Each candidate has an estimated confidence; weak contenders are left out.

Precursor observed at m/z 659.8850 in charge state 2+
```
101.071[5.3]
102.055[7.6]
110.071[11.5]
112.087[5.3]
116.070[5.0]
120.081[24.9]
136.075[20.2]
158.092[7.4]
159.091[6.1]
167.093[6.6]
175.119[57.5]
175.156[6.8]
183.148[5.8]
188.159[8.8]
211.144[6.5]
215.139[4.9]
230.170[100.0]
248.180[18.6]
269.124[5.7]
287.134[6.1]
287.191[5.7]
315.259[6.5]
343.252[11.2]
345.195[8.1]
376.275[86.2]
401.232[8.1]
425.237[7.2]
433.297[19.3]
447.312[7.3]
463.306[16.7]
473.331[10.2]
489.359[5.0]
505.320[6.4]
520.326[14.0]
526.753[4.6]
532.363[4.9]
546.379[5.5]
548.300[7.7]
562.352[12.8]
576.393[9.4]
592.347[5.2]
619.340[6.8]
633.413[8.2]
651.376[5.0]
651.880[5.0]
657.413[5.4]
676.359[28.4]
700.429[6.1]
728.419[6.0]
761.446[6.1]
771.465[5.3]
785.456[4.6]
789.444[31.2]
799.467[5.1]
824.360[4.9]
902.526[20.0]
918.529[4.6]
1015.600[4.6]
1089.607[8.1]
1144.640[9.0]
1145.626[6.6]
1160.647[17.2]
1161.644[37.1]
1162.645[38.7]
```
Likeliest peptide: (tmt)-GNFAGILIER
Posterior probability: 0.99
Mods: a TMT 6/10/11-plex tag on the N-terminus | Formula: C57[13C]4H100N15[15N]O16 | Monoisotopic mass: 1317.7608 Da | Neutral mass: 1317.755 Da
Annotation:
* 102.055 = imm E
* 112.087 = imm R-17
* 120.081 = imm F
* 158.092 = y1-17
* 175.119 = y1
* 230.170 = whole tag
* 287.134 = y2-17
* 287.191 = b1
* 401.232 = b2
* 548.300 = b3
* 619.340 = b4
* 651.376 = parent-17^2+
* 651.880 = parent-17^2+ iso1
* 676.359 = b5
* 700.429 = y6
* 761.446 = a6
* 771.465 = y7
* 789.444 = b6
* 902.526 = b7
* 918.529 = y8
* 1015.600 = b8
* 1144.640 = b9

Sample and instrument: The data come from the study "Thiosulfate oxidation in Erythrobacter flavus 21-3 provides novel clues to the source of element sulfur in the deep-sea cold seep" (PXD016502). Sample from Qipengyuania flava. The study asks how the cold-seep bacterium Erythrobacter flavus 21-3, which lacks the Sox complex, oxidises thiosulfate and makes zero-valent sulfur. TMT proteomics compared cells grown in 2216E medium with or without 40 mM thiosulfate, harvested at 18 h and 36 h, in three biological replicates. Candidate genes were then tested with knockout mutants. Sample conditions: strain: 21-3; genome: CP032228; material: cells; genotype: wild type; medium: 2216E marine broth in artificial seawater. enzyme=trypsin. Instrument: Q Exactive Plus (fragmentation by HCD).